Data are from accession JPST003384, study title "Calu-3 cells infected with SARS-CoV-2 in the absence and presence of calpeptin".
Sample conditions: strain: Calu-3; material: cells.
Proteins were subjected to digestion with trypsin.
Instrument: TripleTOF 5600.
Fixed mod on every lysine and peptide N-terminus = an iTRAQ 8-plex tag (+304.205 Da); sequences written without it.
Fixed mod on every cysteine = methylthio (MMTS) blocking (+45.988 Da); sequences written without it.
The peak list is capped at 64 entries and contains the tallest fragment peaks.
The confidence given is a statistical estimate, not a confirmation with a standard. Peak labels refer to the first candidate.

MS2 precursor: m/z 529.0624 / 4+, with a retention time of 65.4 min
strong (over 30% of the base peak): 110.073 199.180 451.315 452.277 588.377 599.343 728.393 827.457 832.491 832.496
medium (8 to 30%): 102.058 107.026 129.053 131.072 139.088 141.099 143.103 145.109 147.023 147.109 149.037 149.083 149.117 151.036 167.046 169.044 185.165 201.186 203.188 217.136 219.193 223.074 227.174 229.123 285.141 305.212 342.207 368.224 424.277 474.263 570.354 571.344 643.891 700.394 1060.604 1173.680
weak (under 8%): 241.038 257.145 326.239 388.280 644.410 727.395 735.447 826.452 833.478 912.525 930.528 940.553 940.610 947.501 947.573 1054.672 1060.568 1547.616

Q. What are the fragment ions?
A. 451.315 (y1 +K) | 588.377 (y2 +H) | 735.447 (y3 +F) | 368.224 (y3 2+) | 832.496 (y4 +P) | 474.263 (y5 2+ +D) | 1060.604 (y6 +I) | 1173.680 (y7 +L) | 643.891 (y8 2+ +I) | 452.277 (b1 +F) | 599.343 (b2 +F) | 728.393 (b3 +E) | 827.457 (b4 +V) | 940.553 (b5 +I) | 571.344 (a2) | 700.394 (a3) | 199.180 (internal IL-CO) | 227.174 (internal IL) | 110.073 (H immonium) | 305.212 (tag ion)

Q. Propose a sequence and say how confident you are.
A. FFEVILIDPFHK
ID confidence: very strong
Lower-ranked matches: none found

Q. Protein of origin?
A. Large ribosomal subunit protein eL15 (RPL15, P61313), residues 129 to 140.

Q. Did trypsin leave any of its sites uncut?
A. Zero missed sites.

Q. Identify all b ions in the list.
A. b1, b2, b3, b4 and b5.